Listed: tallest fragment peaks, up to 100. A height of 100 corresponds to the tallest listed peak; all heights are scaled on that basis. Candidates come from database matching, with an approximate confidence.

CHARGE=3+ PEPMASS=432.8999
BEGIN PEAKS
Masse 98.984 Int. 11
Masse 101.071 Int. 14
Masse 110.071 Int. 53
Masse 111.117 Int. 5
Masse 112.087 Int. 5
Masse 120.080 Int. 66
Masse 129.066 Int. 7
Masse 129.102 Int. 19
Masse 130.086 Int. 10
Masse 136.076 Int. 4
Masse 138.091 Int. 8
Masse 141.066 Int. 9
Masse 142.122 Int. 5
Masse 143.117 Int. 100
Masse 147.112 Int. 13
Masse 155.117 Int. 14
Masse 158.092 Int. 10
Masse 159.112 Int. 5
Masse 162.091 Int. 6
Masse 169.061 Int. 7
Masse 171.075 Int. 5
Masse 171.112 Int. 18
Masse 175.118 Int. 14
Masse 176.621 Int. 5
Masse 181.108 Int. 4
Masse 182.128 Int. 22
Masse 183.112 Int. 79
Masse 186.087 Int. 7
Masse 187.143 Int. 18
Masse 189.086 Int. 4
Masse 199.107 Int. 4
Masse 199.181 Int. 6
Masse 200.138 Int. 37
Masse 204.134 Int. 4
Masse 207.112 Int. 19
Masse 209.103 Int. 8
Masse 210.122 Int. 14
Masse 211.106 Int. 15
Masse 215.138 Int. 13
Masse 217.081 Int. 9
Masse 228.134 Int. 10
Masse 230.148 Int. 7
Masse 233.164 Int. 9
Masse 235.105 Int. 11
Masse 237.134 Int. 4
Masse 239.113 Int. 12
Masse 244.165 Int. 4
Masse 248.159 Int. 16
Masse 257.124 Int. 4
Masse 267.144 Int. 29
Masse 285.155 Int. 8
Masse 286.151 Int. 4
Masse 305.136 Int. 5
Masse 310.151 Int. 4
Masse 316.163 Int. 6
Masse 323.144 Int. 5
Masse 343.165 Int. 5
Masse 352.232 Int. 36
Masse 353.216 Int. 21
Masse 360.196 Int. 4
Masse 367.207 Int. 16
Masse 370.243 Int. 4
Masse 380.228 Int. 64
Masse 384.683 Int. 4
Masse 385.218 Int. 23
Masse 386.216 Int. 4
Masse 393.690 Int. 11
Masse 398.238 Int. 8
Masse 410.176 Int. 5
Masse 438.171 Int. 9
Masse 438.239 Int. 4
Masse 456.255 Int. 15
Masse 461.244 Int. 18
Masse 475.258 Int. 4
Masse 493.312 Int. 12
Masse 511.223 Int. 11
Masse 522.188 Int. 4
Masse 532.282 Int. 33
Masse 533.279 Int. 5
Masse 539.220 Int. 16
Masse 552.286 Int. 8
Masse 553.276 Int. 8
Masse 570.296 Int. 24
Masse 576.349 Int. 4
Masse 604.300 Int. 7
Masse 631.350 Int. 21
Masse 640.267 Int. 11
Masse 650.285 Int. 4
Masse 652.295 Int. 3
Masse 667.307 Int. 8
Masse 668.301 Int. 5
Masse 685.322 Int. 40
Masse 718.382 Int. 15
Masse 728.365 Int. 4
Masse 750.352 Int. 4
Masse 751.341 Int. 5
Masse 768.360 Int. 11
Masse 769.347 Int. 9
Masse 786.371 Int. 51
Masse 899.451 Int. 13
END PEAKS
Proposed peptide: QVGIITDNAHTK
Match probability: 99%
Theoretical neutral mass: 1295.6834 Da
Explained intensity: 58%
Bonds covered: 10 of 11
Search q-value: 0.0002
Organism: Nitrospira moscoviensis
Stretches of unproven order: Q1-V2
Labelled peaks: a1 = 101.071, imm H = 110.071, y1-H2O = 129.102, y1-NH3 = 130.086, int GI-CO = 143.117, y1 = 147.112, int NA-CO = 158.092, int GI = 171.112, int AH-CO = 181.108, int NA = 186.087, int IT-CO = 187.143, int TD-CO = 189.086, a2 = 200.138, int AH = 209.103, b2-H2O = 210.122, b2-NH3 = 211.106, int IT = 215.138, int TD = 217.081, b2 = 228.134, y2-H2O = 230.148, int HT = 239.113, y2 = 248.159, b3-H2O = 267.144, b3 = 285.155, int AHT = 310.151, int NAH = 323.144, y6^2 = 343.165, y3-H2O = 367.207, a4 = 370.243, b4-H2O = 380.228, y7-H2O^2 = 384.683, y3 = 385.218, y7^2 = 393.690, b4 = 398.238, int DNAH = 438.171, y4-H2O = 438.239, y4 = 456.255, b5-H2O = 493.312, y5-H2O = 552.286, y5-NH3 = 553.276, y5 = 570.296, y6-H2O = 667.307, y6-NH3 = 668.301, y6 = 685.322, y7-H2O = 768.360, y7-NH3 = 769.347, y7 = 786.371, y8 = 899.451

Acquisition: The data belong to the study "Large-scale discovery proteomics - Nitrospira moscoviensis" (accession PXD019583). Sample from Nitrospira moscoviensis. Cleavage enzyme: trypsin. Instrument: Q Exactive.